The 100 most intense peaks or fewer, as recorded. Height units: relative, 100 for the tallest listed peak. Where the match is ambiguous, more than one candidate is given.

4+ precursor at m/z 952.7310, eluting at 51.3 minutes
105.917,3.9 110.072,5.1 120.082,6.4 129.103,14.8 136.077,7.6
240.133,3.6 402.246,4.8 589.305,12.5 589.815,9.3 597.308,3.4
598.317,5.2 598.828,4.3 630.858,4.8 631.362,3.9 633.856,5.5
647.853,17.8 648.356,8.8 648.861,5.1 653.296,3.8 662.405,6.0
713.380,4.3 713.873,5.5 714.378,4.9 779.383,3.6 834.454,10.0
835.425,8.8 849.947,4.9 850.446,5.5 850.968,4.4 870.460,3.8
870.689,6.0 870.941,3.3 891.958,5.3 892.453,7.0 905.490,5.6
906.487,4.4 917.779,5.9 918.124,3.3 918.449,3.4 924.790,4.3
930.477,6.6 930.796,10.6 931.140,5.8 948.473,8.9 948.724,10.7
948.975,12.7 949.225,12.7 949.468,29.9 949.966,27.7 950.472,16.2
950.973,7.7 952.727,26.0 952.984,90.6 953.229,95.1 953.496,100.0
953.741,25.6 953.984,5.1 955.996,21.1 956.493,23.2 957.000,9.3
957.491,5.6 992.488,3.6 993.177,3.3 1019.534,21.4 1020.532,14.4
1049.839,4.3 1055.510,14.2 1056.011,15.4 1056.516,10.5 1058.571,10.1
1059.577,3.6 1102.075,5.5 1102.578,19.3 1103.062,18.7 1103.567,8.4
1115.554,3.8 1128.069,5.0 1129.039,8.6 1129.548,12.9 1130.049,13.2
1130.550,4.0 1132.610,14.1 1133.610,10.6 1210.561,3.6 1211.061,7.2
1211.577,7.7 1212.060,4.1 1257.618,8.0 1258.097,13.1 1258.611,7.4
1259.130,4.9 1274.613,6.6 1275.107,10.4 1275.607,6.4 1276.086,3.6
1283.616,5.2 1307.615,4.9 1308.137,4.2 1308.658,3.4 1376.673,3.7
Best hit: TLDMRELAKHVMEDLDPDFYQKINAGDFIVAGR
Certainty: very high, 99%
Next best: none found
Modifications: none | Calculated monoisotopic mass: 3806.8760 Da | Precursor error: +5.0 ppm | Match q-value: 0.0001 | Protein match: 3-isopropylmalate dehydratase small subunit (leuD, A0A1M6IT39) | Location: 28-60 | Observed mass: 3806.895 Da
What each peak is: 110.072 imm(H) | 120.082 imm(F) | 136.077 imm(Y) | 402.246 y4 | 589.305 b10-H2O++ | 589.815 b10-NH3++ | 598.317 b10++ | 630.858 y12++ | 631.362 y12++ isotope | 647.853 b11++ | 648.356 b11++ isotope | 648.861 b11++ 2nd isotope | 662.405 y6 | 713.380 b12++ | 834.454 y8 | 835.425 b14++ | 849.947 y15++ | 850.446 y15++ isotope | 891.958 b15++ | 892.453 b15++ isotope | 905.490 y9 | 906.487 y9 isotope | 930.477 b8 | 948.473 prec-NH3++++ | 948.724 prec-NH3++++ isotope | 948.975 prec-NH3++++ 2nd isotope | 949.225 prec-NH3++++ 3rd isotope | 949.468 b16++ | 949.966 b16++ isotope | 950.472 b16++ 2nd isotope | 950.973 b16++ 3rd isotope | 952.727 prec++++ | 952.984 prec++++ isotope | 953.229 prec++++ 2nd isotope | 955.996 y17++ | 956.493 y17++ isotope | 957.000 y17++ 2nd isotope | 1019.534 y10 | 1020.532 y10 isotope | 1055.510 b18++ | 1056.011 b18++ isotope | 1056.516 b18++ 2nd isotope | 1058.571 b9 | 1059.577 b9 isotope | 1129.039 b19++ | 1129.548 b19++ isotope | 1130.049 b19++ 2nd isotope | 1130.550 b19++ 3rd isotope | 1132.610 y11 | 1133.610 y11 isotope | 1210.561 b20++ | 1211.061 b20++ isotope | 1257.618 y22++ | 1274.613 b21++ | 1275.107 b21++ isotope | 1275.607 b21++ 2nd isotope

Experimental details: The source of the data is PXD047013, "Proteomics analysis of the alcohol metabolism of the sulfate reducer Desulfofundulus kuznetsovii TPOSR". Sample: Desulfofundulus sp. TPOSR. Protein cleavage by trypsin. Spectra were recorded on Orbitrap Exploris 480 using HCD fragmentation.